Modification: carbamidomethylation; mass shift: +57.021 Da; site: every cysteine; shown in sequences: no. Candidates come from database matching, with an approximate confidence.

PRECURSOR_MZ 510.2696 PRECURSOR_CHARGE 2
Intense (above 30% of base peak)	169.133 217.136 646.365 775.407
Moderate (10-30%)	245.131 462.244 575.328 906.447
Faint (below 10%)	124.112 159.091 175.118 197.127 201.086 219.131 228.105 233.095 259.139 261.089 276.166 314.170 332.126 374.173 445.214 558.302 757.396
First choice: LMEAIWTR
Confidence in the match: 99%
Alternative assignments: none close
PTMs: none
Chemical formula: C46H74N12O12S
Mass error: -2.3 ppm
Explained intensity: 83%
Bonds covered: 7 of 7
Protein: Trans-1,2-dihydrobenzene-1,2-diol dehydrogenase (DHDH, Q9UQ10)
Taxon: Homo sapiens
Precursor neutral mass: 1018.525 Da
Labelled peaks: 159.091 immonium W | 175.118 y1 | 201.086 int(EA) | 217.136 a2 | 233.095 int(ME-28) | 245.131 b2 | 259.139 y2-17 | 261.089 int(ME) | 276.166 y2 | 314.170 int(EAI) | 332.126 int(MEA) | 374.173 b3 | 445.214 b4 | 462.244 y3 | 575.328 y4 | 646.365 y5 | 757.396 y6-18 | 775.407 y6 | 906.447 y7

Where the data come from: Sample organism: Homo sapiens. Acquired with HCD fragmentation.